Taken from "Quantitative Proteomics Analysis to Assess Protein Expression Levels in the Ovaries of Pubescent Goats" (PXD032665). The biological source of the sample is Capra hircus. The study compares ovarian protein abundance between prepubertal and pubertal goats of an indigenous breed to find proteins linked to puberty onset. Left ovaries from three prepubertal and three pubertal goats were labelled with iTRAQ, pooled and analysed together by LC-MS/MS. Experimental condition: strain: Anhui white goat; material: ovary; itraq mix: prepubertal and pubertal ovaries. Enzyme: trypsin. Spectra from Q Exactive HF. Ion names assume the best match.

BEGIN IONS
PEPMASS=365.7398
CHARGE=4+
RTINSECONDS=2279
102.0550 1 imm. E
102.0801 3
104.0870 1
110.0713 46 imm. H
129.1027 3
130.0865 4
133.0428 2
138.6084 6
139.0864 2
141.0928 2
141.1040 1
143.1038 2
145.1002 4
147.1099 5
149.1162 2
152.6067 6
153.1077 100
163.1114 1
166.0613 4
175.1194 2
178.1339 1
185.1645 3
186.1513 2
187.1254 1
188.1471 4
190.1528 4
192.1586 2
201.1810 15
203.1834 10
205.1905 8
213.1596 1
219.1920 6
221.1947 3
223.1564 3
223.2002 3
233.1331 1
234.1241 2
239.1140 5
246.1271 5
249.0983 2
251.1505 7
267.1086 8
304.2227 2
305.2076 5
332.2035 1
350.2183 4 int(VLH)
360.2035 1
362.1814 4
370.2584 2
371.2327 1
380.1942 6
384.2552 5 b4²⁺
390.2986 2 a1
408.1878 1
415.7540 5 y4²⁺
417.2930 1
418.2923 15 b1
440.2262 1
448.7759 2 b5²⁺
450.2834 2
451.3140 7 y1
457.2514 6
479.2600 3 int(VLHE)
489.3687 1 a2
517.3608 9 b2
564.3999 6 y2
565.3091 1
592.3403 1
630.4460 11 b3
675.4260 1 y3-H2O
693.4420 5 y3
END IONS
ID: (+304.21)-LVLHELK(+304.21)
Confidence: 99%
Alternative assignments: n/a
Modified residues: an iTRAQ 8-plex tag on the N-terminus and an iTRAQ 8-plex tag on K7; Chemical formula: C54[13C]14H118N16[15N]2O16; Error: -5.6 ppm; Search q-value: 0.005; Precursor neutral mass: 1458.930 Da; Order taken from the database: none